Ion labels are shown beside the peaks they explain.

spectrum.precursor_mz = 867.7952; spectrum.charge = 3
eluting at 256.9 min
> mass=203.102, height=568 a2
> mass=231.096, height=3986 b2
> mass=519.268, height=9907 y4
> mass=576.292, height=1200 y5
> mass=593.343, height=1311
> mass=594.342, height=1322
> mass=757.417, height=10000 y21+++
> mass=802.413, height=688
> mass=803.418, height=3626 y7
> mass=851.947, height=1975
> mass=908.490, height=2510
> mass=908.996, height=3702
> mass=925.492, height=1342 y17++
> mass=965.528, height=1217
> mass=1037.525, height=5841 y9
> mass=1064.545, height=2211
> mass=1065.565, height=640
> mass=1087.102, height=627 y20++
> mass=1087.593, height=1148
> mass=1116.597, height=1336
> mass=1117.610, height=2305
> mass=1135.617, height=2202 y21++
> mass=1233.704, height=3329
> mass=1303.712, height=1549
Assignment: TETPPLILVLDGVTDPHNLGAC(+57.02)LR
How sure: fairly confident
Modifications: carbamidomethylation on C22 | Calculated monoisotopic mass: 2600.3632 Da | Precursor mass error: +0.2 ppm | Cleavages seen: 8 of 23 | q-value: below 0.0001 | Organism: Pseudomonas putida | Observed mass: 2600.364 Da

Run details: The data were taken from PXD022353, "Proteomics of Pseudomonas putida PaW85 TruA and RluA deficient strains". The sample was sourced from Pseudomonas putida KT2440. Digested with trypsin. The instrument used was LTQ Orbitrap XL.